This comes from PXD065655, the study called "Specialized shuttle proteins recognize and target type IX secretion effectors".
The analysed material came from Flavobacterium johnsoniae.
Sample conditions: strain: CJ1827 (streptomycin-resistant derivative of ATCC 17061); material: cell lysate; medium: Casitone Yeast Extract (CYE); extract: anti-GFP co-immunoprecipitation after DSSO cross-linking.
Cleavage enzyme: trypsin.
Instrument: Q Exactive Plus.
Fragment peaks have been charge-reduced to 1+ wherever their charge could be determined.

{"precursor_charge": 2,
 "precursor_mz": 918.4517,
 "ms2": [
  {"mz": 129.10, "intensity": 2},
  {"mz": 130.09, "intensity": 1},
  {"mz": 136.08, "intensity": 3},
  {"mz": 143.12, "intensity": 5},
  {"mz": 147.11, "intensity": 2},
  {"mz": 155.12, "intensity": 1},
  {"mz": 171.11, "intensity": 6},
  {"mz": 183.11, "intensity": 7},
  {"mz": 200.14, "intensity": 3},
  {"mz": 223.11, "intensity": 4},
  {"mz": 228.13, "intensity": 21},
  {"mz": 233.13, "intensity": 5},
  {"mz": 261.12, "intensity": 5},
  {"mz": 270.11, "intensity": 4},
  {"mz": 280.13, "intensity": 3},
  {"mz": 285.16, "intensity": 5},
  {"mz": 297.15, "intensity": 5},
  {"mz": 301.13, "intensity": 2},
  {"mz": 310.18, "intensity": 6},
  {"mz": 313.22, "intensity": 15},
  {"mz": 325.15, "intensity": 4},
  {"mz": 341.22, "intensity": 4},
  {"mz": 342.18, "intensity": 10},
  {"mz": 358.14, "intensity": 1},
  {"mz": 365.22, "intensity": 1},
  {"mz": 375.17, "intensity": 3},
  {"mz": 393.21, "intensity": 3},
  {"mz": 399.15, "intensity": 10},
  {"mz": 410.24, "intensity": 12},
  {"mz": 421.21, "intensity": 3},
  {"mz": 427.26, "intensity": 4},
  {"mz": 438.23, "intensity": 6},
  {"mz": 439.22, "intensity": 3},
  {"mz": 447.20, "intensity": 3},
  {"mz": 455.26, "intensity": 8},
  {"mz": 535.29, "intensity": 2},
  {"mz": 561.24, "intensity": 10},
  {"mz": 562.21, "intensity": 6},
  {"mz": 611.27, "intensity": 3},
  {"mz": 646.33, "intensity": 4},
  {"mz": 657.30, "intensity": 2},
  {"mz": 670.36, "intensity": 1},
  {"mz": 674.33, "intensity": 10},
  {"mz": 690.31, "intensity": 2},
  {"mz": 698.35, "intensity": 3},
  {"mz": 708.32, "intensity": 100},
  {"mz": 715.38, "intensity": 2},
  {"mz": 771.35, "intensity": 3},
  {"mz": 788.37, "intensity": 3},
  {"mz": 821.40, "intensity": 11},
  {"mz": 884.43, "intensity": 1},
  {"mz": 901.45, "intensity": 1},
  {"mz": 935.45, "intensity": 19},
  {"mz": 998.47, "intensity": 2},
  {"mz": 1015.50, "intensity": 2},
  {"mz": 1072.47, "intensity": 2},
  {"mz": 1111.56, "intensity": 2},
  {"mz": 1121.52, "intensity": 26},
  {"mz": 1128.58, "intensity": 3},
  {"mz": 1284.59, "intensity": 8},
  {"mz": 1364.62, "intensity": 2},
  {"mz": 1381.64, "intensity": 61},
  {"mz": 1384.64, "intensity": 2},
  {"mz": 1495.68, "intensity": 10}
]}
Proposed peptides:
1. LGGLNPYWNIPD(cam)EYK [75%]
Marked peaks: y(1)-18 at 129.10, y(1)-17 at 130.09, imm Y at 136.08, a(2) at 143.12, y(1) at 147.11, b(2) at 171.11, a(3) at 200.14, b(3) at 228.13, int(PY-28) at 233.13, int(PY) at 261.12, int(PD(cam)) at 270.11, int(GLN) at 285.16, int(WN) at 301.13, y(2) at 310.18, a(4) at 313.22, b(4) at 341.22, int(GGLN) at 342.18, int(NPY) at 375.17, int(PD(cam)E) at 399.15, y(3)-18 at 421.21, a(5) at 427.26, b(5)-17 at 438.23, int(PYW) at 447.20, b(5) at 455.26, b(6)-17 at 535.29, int(NPYW) at 561.24, int(PD(cam)EY) at 562.21, y(4) at 611.27, int(PYWNI) at 674.33, y(5)-18 at 690.31, b(7)-17 at 698.35, y(5) at 708.32, b(7) at 715.38, y(6) at 821.40, b(8)-17 at 884.43, b(8) at 901.45, y(7) at 935.45, b(9)-17 at 998.47, b(9) at 1015.50, b(10)-17 at 1111.56, y(8) at 1121.52, b(10) at 1128.58, y(9) at 1284.59, y(10)-17 at 1364.62, y(10) at 1381.64, y(11) at 1495.68